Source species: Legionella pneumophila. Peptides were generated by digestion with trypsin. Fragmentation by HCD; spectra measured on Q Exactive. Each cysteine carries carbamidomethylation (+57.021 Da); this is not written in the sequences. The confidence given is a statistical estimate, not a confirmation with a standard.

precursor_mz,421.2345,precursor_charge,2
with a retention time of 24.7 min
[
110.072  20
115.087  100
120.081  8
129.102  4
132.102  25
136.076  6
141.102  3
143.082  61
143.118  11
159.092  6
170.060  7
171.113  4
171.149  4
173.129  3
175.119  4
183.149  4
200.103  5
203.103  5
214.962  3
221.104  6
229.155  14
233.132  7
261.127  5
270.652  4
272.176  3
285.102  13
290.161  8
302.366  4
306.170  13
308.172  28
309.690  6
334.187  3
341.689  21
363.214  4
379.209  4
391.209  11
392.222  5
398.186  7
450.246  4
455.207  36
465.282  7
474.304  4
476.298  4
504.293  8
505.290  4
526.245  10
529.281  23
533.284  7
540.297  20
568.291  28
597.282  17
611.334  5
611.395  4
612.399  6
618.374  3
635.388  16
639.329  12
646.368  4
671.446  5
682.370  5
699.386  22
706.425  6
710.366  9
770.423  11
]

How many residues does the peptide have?
8 residues long.

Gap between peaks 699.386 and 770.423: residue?
The spacing comes out at 71.037. That corresponds to alanine (A), residue mass 71.037.

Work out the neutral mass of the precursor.
First m/z − 1.00728, then × 2: 840.454 Da.

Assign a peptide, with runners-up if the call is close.
* AAGIHM[Oxidation]IL, almost certain, 99%

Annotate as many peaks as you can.
110.072: imm. H
115.087: a_2
132.102: y_1
143.082: b_2
143.118: int GI-28
171.113: int GI
200.103: b_3
233.132: int M[Oxidation]I-28
261.127: int M[Oxidation]I
285.102: int HM[Oxidation]
308.172: int GIH
379.209: int AGIH
392.222: y_3
398.186: int IHM[Oxidation]
450.246: b_5
455.207: int GIHM[Oxidation]
465.282: y_4-64
529.281: y_4
533.284: b_6-64
597.282: b_6
635.388: y_6-64
646.368: b_7-64
682.370: a_7
699.386: y_6
706.425: y_7-64
710.366: b_7
770.423: y_7